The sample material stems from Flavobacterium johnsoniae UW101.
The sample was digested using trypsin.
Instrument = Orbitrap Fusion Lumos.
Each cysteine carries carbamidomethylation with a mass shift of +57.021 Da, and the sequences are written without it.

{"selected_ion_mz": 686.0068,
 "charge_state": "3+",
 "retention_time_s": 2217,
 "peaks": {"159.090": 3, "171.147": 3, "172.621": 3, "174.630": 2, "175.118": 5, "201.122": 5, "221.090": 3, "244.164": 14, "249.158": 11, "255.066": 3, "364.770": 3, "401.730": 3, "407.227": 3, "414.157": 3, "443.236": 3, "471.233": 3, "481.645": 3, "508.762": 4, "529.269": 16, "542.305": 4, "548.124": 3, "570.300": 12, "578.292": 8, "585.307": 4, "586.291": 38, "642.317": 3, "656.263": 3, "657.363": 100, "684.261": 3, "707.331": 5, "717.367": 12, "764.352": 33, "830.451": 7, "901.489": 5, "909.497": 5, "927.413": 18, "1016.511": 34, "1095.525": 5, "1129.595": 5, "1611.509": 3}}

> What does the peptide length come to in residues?
18 residues long.

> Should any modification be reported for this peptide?
None.

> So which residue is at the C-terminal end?
Lysine, i.e. K.

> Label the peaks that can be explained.
y2+ at 244.16, y3+ at 407.23, y5+ at 578.29, y6+ at 707.33, y7+ at 764.35, y8+ at 927.41, b4+ at 471.23, b5+ at 570.30, b6+ at 717.37, b7+ at 830.45, b8+ at 901.49, b9+ at 1016.51, b9++ at 508.76, b10+ at 1129.60, a4+ at 443.24, a5+ at 542.31, internal-GY at 221.09

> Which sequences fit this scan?
LGYHVFIADIYGEGNYPK 99%